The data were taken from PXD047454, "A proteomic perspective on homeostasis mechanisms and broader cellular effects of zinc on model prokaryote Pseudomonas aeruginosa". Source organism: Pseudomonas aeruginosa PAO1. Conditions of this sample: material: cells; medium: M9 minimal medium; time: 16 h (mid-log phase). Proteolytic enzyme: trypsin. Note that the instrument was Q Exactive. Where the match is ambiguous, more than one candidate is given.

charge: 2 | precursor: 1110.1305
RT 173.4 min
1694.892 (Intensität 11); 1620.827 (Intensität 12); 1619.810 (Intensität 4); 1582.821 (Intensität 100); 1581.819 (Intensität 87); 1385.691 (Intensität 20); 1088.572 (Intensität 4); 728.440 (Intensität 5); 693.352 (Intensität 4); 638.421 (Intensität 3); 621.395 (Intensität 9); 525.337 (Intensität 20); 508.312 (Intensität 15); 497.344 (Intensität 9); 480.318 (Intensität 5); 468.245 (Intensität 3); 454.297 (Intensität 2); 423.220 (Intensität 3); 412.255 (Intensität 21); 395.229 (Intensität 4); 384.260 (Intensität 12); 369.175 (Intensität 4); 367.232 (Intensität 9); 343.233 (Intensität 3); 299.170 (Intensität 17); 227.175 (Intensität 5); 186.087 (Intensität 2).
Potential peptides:
  LANILIPVPEAASSDVIQAAAR [90%]
Modifications: none
Mass error: +6.4 ppm
Explained intensity: 91%
Bond coverage: 7 of 21
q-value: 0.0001
Organism: Pseudomonas aeruginosa
Observed mass: 2218.246 Da
Residues the ladder does not order: L1-N3, P7-V8, P9-A11, A12-D15, V16-R22
Fragment assignments: 186.087 is internal-AN | 227.175 is internal-IL | 299.170 is b3 | 369.175 is internal-PEAA | 384.260 is a4 | 395.229 is b4-17 | 412.255 is b4 | 423.220 is internal-PVPE | 454.297 is internal-NILI | 497.344 is a5 | 508.312 is b5-17 | 525.337 is b5 | 621.395 is b6-17 | 638.421 is b6 | 693.352 is y14^2 | 728.440 is y7 | 1088.572 is y11 | 1385.691 is y14 | 1581.819 is y16 | 1582.821 is y16 M+1 | 1694.892 is y17